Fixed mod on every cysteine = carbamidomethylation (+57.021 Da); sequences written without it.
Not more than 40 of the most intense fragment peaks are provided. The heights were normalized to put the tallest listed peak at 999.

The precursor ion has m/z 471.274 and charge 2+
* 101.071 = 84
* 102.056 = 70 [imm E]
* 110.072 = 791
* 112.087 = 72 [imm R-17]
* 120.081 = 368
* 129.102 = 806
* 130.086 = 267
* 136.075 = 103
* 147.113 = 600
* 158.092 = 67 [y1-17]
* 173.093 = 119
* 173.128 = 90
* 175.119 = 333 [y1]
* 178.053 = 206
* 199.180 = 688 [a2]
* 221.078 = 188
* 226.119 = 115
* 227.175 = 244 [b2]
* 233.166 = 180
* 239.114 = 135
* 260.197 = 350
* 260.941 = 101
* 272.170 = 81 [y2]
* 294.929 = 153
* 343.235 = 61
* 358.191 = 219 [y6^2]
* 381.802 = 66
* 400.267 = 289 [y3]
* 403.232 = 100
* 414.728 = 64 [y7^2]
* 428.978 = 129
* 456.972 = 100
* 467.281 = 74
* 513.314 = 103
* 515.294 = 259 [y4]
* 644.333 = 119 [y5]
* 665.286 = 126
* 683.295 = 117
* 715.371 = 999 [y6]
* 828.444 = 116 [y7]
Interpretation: LLAEDKPR, probability 0.99
Modified residues: none
Theoretical neutral mass: 940.5342 Da

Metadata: The digest was prepared with trypsin. Which instrument? Orbitrap Fusion. Processing: isotope clusters collapsed and converted to charge 1; other peaks left as measured.